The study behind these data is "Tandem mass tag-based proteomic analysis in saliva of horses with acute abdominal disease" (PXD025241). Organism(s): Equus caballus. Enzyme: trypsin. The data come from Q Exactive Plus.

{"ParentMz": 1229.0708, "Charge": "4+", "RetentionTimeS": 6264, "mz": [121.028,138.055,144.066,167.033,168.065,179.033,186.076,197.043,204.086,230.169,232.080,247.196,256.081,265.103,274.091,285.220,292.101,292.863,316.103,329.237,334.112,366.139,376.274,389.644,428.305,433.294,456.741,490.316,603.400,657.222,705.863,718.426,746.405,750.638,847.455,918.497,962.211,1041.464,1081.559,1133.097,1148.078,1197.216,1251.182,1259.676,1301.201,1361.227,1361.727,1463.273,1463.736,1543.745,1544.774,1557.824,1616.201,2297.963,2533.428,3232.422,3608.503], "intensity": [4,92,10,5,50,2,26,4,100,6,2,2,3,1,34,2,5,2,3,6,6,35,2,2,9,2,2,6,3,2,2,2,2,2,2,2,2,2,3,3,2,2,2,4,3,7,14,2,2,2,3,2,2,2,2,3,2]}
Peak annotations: none
Sequence: no confident match